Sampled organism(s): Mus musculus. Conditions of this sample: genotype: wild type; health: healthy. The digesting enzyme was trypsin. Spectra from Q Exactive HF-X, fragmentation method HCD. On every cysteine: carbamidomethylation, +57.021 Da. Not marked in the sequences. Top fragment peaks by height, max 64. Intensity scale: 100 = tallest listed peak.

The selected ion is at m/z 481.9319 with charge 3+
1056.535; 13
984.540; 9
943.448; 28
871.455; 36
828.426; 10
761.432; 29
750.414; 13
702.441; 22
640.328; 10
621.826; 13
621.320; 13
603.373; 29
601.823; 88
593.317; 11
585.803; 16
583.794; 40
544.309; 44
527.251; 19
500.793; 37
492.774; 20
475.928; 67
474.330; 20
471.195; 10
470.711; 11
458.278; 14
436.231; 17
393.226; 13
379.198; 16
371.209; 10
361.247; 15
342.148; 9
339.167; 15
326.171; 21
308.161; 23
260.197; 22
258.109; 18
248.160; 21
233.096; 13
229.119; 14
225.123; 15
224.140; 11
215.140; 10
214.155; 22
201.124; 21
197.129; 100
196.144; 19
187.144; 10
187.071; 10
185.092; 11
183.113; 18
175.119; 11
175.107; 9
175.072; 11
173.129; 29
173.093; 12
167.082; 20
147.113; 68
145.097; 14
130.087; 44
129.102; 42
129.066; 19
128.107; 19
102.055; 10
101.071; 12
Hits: {"QLN(+0.98)SGADRDLLIK": "99%"}
Monoisotopic mass: 1442.7729 Da; Bonds covered: 6 of 12; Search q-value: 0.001; Organism: Mus musculus; Order not fixed by the main ion series: Q1-L2, G5-L10
Fragment assignments:
mz,ion
101.071,a1
129.102,y1-18
130.087,y1-17
147.113,y1
187.144,y3^2
214.155,a2
224.140,b2-18
225.123,b2-17
260.197,y2
339.167,b3-18
470.711,b9-18^2
475.928,parent-18^3
500.793,y9^2
527.251,b10-18^2
544.309,y10^2
583.794,b11-18^2
601.823,y11^2